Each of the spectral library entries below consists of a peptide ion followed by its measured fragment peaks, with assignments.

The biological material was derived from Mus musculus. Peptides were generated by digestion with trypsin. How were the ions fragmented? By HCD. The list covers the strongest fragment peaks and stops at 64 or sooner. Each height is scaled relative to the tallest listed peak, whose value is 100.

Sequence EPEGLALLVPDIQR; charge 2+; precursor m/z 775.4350
110.071 37
112.112 21
120.081 66
129.102 44
130.086 22
136.075 48
147.112 40
159.091 17
169.133 14 VP-CO internal
171.113 12 GL internal
173.128 11
175.118 41 y1
187.071 27 EG internal
187.144 18
197.128 18 VP internal
199.108 15 a2
201.123 14
209.090 31 b2-H2O
211.143 17
213.159 39 LV internal
215.138 21
225.196 29
226.119 12
227.102 17 b2
234.145 11
253.191 16
255.170 14
261.159 13
338.136 15 b3-H2O
395.154 43 b4-H2O
416.260 30 y3
446.261 12
450.228 29
480.246 25
498.254 12
508.240 56 b5-H2O
579.277 48 b6-H2O
597.295 12 b6
609.302 11
611.312 13 y5-NH3
628.340 100 y5
630.310 12
634.339 19
692.360 16 b7-H2O
710.381 11 b7
727.406 54 y6
757.397 20
758.367 30
840.495 80 y7
841.482 20
913.496 13
953.577 56 y8
977.489 24
985.455 11
986.509 20
987.527 15
1024.620 74 y9
1025.604 33
1134.567 12
1135.542 14
1194.714 14 y11
1267.658 22
1268.680 15
1323.699 15
Chance of being right: 0.99